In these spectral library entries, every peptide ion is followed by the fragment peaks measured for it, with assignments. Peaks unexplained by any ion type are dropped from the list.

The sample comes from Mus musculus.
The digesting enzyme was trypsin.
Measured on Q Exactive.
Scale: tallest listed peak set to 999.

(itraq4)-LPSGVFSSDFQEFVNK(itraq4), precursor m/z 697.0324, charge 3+
```text
102.055; 75 Imm-E
120.081; 999 Imm-F
145.108; 248 intact tag
230.198; 70 a1
235.108; 128 FS internal
258.108; 78 QE internal
258.193; 224 b1
276.134; 99 FQ internal
291.215; 628 y1
341.181; 122 PSGV internal
388.232; 132 y2-NH3
405.258; 579 y2
499.300; 259 b4
504.328; 434 y3
570.374; 108 a5
598.368; 567 b5
651.396; 285 y4
745.437; 221 b6
762.430; 78 y5-H2O
780.442; 251 y5
891.471; 98 y6-NH3
1034.528; 253 b9
```
ID confidence: 99%

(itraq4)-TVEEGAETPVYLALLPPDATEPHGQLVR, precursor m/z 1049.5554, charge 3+
```text
136.076; 735 Imm-Y
145.109; 103 intact tag
169.133; 234 PV-CO internal
175.119; 186 y1
197.129; 279 PV internal
213.087; 133 PD internal
218.161; 82 a1
227.102; 75 EP internal
249.159; 126 YL-CO internal
277.154; 93 YL internal
345.225; 129 b2
360.192; 244 PVY internal
474.268; 191 b3
554.300; 84 y10²⁺
572.352; 96 y5
603.313; 244 b4
632.351; 112 PHGQLV internal
660.335; 313 b5
708.867; 158 y13²⁺
731.372; 415 b6
806.463; 673 y7
842.403; 94 b7-H2O
860.414; 622 b7
935.510; 109 y8
943.449; 448 b8-H2O
961.461; 999 b8
1107.594; 375 y10
1157.582; 553 b10
1222.626; 113 y11
1319.671; 143 y12
1320.658; 221 b11
1416.721; 682 y13
```
ID confidence: 99%

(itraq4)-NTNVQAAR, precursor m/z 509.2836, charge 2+
```text
145.108; 334 intact tag
158.092; 142 y1-NH3
175.119; 999 y1
229.129; 154 y2-NH3
259.152; 343 b1
317.192; 159 y3
428.225; 136 y4-NH3
445.257; 246 y4
474.242; 535 b3
500.274; 257 parent-H2O²⁺
500.770; 308 parent-NH3²⁺
544.321; 253 y5
573.312; 346 b4
658.365; 338 y6
701.367; 233 b5
759.410; 872 y7
772.405; 117 b6
```
ID confidence: 99%

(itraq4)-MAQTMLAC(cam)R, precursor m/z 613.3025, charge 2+
```text
133.043; 74 Imm-C(cam)
145.109; 472 intact tag
158.092; 120 y1-NH3
175.119; 484 y1
230.114; 84 QT internal
232.075; 72 AC(cam) internal
248.154; 177 a1
276.150; 277 b1
318.123; 280 y2-NH3
335.149; 81 y2
346.179; 73 TML internal
347.187; 100 b2
389.160; 132 y3-NH3
406.186; 135 y3
432.191; 70 AQTM internal
447.251; 93 a3
475.245; 210 b3
519.271; 157 y4
558.283; 178 b4-H2O
576.294; 200 b4
604.792; 70 parent-NH3²⁺
650.311; 210 y5
689.325; 72 b5-H2O
707.333; 217 b5
751.359; 415 y6
820.419; 114 b6
862.392; 125 y7-NH3
879.418; 325 y7
950.454; 999 y8
```
ID confidence: 99%